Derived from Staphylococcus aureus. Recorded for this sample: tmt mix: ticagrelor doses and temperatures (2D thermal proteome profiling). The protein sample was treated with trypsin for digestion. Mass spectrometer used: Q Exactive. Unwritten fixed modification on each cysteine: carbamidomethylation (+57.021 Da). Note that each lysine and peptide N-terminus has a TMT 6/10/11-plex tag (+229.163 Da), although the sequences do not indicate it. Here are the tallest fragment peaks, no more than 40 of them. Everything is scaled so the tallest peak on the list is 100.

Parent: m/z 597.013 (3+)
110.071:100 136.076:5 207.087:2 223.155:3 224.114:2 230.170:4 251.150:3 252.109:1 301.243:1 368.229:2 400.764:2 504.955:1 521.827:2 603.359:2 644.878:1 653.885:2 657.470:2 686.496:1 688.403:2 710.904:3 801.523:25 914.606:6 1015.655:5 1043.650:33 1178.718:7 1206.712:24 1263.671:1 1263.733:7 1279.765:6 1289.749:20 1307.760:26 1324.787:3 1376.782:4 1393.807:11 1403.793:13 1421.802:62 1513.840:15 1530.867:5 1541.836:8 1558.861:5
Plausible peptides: {"VKDLEYTNHLV": "almost certain"}
Modifications: only the fixed ones
Molecular formula: C76[13C]8H135N17[15N]2O23
Monoisotopic mass: 1788.0187 Da
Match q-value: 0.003
Neutral mass: 1788.017 Da
Stretches of unproven order: V1-K2, L10-V11
Peak identities: 110.071 is immonium H, 136.076 is immonium Y, 223.155 is HL-28 internal, 224.114 is NH-28 internal, 230.170 is cleaved tag, 251.150 is HL internal, 252.109 is NH internal, 301.243 is a1, 368.229 is y3, 686.496 is b2, 801.523 is b3, 914.606 is b4, 1015.655 is a5, 1043.650 is b5, 1178.718 is a6, 1206.712 is b6, 1279.765 is a7, 1289.749 is b7-18, 1307.760 is b7, 1393.807 is a8, 1403.793 is b8-18, 1421.802 is b8, 1530.867 is a9, 1541.836 is b9-17, 1558.861 is b9